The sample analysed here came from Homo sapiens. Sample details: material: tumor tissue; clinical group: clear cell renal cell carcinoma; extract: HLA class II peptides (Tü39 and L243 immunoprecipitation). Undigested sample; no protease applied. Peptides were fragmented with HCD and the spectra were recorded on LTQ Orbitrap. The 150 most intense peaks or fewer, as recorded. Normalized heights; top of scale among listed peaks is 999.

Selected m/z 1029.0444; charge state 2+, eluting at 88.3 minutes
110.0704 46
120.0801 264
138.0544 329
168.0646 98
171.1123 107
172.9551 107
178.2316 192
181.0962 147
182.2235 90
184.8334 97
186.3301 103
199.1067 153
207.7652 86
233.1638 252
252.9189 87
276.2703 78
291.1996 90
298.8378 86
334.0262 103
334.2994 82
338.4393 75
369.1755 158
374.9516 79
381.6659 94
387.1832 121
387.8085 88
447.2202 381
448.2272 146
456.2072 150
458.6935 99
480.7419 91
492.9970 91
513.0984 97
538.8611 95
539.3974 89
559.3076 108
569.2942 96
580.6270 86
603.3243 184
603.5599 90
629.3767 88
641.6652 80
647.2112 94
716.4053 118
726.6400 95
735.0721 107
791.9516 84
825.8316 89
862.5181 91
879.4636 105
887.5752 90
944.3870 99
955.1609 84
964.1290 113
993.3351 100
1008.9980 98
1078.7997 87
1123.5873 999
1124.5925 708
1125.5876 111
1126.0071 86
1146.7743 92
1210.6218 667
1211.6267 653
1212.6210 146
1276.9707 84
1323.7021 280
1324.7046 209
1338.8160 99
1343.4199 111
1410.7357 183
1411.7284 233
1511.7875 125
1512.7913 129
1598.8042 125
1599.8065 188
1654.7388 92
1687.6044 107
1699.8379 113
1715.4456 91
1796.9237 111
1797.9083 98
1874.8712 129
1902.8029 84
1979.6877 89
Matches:
  LFPTSTSLSPFYLRPPSF, probability 0.99
Modified residues: none
Elemental formula: C100H145N21O26
Calculated mass: 2056.0670 Da
Error: +3.5 ppm
Intensity explained: 51%
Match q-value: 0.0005
Source protein: Alpha-crystallin B chain (CRYAB, P02511)
Residues: 37-54
Organism: Homo sapiens
Precursor neutral mass: 2056.074 Da
Residues whose order the peaks leave open: L1-F2, P10-F11, P15-F18
Fragment ions: F immonium 120.0801, a2+ 233.1638, int PTST 387.1832, y4+ 447.2202, y4+ 13C 448.2272, y5+ 603.3243, y6+ 716.4053, y7+ 879.4636, y9+ 1123.5873, y9+ 13C 1124.5925, y9+ 13C2 1125.5876, y10+ 1210.6218, y10+ 13C 1211.6267, y10+ 13C2 1212.6210, y11+ 1323.7021, y11+ 13C 1324.7046, y12+ 1410.7357, y12+ 13C 1411.7284, y13+ 1511.7875, y13+ 13C 1512.7913, y14+ 1598.8042, y14+ 13C 1599.8065, y15+ 1699.8379, y16+ 1796.9237